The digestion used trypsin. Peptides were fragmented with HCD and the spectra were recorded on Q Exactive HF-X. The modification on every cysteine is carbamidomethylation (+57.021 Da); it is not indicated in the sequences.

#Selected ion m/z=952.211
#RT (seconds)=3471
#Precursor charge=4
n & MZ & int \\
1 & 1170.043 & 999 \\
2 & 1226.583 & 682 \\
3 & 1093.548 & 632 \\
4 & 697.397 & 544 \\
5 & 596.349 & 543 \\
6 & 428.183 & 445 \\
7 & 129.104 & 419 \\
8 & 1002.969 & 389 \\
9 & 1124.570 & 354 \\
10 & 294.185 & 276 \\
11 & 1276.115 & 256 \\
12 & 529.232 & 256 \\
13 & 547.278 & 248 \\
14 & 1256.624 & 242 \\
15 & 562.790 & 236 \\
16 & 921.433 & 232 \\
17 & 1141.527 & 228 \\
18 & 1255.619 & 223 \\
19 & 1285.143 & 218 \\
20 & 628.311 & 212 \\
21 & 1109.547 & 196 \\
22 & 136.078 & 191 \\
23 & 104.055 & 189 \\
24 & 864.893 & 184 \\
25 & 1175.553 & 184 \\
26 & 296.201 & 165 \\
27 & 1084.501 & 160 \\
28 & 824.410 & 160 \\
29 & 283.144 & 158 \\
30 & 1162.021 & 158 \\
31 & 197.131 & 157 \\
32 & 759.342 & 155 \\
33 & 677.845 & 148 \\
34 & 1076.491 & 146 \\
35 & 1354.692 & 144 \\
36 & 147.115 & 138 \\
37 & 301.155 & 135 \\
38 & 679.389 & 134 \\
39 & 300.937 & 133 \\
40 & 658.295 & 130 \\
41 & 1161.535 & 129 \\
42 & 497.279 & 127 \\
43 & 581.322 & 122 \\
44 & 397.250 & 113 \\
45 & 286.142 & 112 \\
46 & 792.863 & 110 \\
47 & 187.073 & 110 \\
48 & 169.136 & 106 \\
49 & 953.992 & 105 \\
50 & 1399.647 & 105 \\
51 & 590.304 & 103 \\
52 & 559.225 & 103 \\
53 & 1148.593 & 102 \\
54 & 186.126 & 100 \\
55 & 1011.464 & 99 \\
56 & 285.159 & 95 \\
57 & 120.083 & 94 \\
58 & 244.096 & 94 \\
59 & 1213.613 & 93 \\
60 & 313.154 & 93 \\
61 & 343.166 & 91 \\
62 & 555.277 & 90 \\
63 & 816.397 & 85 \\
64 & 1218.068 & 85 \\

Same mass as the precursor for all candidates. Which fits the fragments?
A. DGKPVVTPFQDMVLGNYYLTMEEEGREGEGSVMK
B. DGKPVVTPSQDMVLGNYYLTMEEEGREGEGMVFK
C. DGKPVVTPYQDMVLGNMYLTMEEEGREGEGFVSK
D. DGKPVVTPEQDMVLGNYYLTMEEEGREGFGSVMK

B: DGKPVVTPSQDMVLGNYYLTMEEEGREGEGMVFK. Matches (b and y ions) = 5 for A, 23 for B, 6 for C and 6 for D.

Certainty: 99%
Labelled peaks:
104.055,immonium M
120.083,immonium F
129.104,y1-H2O
136.078,immonium Y
147.115,y1
186.126,internal GK
187.073,internal EG
197.131,y3(2+)
244.096,internal QD
283.144,b3-H2O
285.159,internal LGN
286.142,internal TPS
294.185,y2
296.201,internal PVV
301.155,b3
313.154,internal PSQ
397.250,internal PVVT
428.183,internal PSQD
497.279,b5
555.277,y10(2+)
559.225,internal PSQDM
562.790,b11(2+)
581.322,y5
596.349,b6
628.311,b12(2+)
658.295,internal PSQDMV
677.845,b13(2+)
679.389,b7-H2O
697.397,b7
864.893,y15(2+)
921.433,y16(2+)
1002.969,y17(2+)
1084.501,y18(2+)
1109.547,y10
1124.570,b11
1141.527,y19(2+)
1170.043,y20(2+)
1218.068,y21-NH3(2+)
1226.583,y21(2+)
1255.619,b12
1256.624,b12+i
1276.115,y22(2+)
1354.692,b13